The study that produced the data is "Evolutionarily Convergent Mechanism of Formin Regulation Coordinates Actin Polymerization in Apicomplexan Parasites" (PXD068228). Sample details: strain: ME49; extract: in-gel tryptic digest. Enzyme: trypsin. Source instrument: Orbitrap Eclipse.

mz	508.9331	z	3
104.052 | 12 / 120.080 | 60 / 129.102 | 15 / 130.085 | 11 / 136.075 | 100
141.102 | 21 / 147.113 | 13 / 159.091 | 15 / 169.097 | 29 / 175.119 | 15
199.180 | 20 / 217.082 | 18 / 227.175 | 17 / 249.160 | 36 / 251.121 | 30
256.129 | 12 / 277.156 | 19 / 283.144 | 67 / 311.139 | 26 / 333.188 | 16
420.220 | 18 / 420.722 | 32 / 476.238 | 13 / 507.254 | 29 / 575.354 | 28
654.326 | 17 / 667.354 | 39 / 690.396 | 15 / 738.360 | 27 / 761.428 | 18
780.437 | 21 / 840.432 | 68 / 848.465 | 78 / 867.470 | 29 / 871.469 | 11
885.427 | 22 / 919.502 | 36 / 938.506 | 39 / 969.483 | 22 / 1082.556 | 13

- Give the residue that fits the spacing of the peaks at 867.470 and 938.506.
  The interval measures 71.036 and matches alanine (A), residue mass 71.037.

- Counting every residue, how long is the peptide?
  Residues: 13.

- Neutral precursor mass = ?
  M = (m/z − 1.00728) × 3 = 1523.777 Da.

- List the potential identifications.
  #1 YFYLASIGPHQTK 99%

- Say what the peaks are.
  120.08: imm F
129.10: y1-H2O
130.09: y1-NH3
136.08: imm Y
147.11: y1
249.16: int(YL-CO)
277.16: int(YL)
283.14: a2
311.14: b2
667.35: y6
780.44: y7
840.43: b7-H2O
867.47: y8
938.51: y9